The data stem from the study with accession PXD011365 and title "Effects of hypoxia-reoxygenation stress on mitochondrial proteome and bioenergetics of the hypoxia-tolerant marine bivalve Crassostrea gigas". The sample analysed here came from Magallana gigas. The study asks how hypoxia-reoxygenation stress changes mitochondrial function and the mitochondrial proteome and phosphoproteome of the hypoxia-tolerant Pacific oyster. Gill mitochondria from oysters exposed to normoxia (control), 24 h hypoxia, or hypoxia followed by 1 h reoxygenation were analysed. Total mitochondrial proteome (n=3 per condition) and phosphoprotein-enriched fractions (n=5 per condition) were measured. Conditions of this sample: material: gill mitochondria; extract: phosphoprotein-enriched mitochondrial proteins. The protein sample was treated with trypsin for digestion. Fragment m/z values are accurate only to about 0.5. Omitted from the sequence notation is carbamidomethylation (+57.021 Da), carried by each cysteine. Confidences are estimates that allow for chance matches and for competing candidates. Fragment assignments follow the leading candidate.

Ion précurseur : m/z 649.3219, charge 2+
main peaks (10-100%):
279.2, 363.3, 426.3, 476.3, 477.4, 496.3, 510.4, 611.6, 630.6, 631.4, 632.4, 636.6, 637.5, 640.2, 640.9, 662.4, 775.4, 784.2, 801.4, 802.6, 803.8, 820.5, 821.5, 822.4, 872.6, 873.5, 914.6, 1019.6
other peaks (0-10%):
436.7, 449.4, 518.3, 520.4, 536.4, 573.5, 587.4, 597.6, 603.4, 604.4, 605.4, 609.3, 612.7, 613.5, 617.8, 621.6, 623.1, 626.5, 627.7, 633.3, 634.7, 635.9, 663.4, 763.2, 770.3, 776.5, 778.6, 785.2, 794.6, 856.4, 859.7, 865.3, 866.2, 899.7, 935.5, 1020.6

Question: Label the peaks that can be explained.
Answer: y3 (363.3), y4 (476.3), y5 (662.4), y6 (775.4), y7 (872.6), y8 (1019.6), y8^2 (510.4), b2 (279.2), b3 (426.3), b7 (935.5), prec-18^2 (640.2), y5 iso1 (663.4), y6 iso1 (776.5), y7 iso1 (873.5), y8 iso1 (1020.6)

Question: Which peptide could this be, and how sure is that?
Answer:
1. YDFPLWIGMR: 0.99